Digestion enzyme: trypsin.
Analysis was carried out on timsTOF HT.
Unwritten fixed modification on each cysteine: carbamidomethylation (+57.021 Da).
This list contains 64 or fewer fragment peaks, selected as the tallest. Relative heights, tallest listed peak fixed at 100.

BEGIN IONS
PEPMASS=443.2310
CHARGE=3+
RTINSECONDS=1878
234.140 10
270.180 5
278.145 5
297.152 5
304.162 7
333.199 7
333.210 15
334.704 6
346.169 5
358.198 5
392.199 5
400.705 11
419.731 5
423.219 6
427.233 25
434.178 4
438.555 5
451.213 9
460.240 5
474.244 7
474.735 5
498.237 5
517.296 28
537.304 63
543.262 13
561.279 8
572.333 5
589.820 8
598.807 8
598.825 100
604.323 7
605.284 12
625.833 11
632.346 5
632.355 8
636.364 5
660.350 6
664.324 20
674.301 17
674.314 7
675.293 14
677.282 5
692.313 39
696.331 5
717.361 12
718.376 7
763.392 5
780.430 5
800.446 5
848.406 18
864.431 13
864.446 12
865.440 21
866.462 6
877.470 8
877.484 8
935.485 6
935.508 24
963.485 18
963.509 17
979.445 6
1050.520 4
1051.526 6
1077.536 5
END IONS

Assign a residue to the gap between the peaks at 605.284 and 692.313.
A gap of 87.029 fits serine (S), residue mass 87.032.

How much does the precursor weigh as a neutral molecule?
It comes to 1326.671 Da, via (m/z − 1.00728) × 3.

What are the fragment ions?
- 333.210: y3 +VSK
- 537.304: y5 +GF
- 636.364: y6 +V
- 780.430: y8 +GS
- 877.484: y9 +P
- 517.296: y10(2+) +R
- 598.825: y11(2+) +Y
- 451.213: b3 +MYR
- 605.284: b5 +PG
- 692.313: b6 +S
- 848.406: b8 +VG
- 498.237: b9(2+) +F
- 763.392: y8-17
- 589.820: y11-18(2+)
- 434.178: b3-17
- 674.314: b6-18
- 675.293: b6-17
- 1077.536: b10-17
- 423.219: a3
- 664.324: a6
- 474.244: internal YRPG

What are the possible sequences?
MYRPGSVGFVSK (99%)

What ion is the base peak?
At m/z 598.825: y11(2+), corresponding to the last 11 residues (YRPGSVGFVSK), charge 2+.

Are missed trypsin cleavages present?
Zero missed sites.

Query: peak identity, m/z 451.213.
Peak at m/z 451.213, assigned b3: the first 3 residues (MYR), charge 1+.